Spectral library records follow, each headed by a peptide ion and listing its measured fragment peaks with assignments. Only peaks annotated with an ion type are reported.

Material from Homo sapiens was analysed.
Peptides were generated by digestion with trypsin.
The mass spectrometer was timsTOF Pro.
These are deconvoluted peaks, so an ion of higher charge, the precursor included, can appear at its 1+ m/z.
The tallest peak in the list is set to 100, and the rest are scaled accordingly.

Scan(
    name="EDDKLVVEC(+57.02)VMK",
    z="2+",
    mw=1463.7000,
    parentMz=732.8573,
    peak_mz=[278.150, 377.220, 389.148, 470.187, 488.200, 537.251, 573.288, 583.272, 601.282, 666.292, 672.356, 682.341, 700.352, 765.362, 781.407, 799.419, 864.431, 928.464, 977.516, 1070.486, 1088.495, 1105.609, 1187.563, 1220.638, 1335.665, 1464.708],
    y=[3, 2, 2, 5, 7, 6, 4, 11, 16, 12, 2, 6, 10, 23, 3, 4, 29, 3, 19, 2, 4, 7, 3, 11, 4, 100],
    label=["y2", "y3", "int. VEC(+57.02)", "b4-H2O", "b4", "y4", "a5", "b5-H2O", "b5", "y5", "a6", "b6-H2O", "b6", "y6", "b7-H2O", "b7", "y7", "b8", "y8", "b9-H2O", "b9", "y9", "b10", "y10", "y11", "parent"]
)
Confidence in the match: 0.99